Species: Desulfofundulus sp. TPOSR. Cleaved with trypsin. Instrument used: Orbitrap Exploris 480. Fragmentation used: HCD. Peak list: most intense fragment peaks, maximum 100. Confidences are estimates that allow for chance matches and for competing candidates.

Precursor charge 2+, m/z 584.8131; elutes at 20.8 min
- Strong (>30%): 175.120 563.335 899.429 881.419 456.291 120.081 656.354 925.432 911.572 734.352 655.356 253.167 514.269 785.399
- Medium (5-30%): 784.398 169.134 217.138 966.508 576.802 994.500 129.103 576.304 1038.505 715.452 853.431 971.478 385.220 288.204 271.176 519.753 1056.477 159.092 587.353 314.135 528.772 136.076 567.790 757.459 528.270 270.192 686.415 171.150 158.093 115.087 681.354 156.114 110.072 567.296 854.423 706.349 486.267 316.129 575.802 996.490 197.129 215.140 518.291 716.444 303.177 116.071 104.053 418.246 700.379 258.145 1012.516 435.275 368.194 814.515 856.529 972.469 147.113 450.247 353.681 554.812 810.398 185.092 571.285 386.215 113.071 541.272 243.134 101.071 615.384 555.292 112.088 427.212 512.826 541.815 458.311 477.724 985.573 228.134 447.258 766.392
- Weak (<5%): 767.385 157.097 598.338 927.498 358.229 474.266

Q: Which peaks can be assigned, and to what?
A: 175.120 = y1, 288.204 = y2, 435.275 = y3, 598.338 = y4, 655.356 = y5, 784.398 = y6, 899.429 = y7, 528.270 = y8++, 270.192 = b2, 385.220 = b3, 514.269 = b4, 571.285 = b5, 734.352 = b6, 881.419 = b7, 994.500 = b8, 158.093 = y1-NH3, 271.176 = y2-NH3, 418.246 = y3-NH3, 767.385 = y6-NH3, 1038.505 = y8-NH3, 519.753 = y8-NH3++, 253.167 = b2-NH3, 368.194 = b3-NH3, 486.267 = a4, 966.508 = a8, 575.802 = p-H2O++, 576.304 = p-NH3++, 112.088 = immonium R-NH3, 120.081 = immonium F, 136.076 = immonium Y, 528.772 = y8++ isotope, 576.802 = p-NH3++ isotope

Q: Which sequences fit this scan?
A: LRDQ[Deamidated]GYFIR (99%)

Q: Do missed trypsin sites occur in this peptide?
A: Yes; the enzyme missed 1, after R2.

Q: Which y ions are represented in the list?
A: y1, y2, y3, y4, y5, y6, y7 and y8.

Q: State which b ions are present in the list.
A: b2, b3, b4, b5, b6, b7 and b8.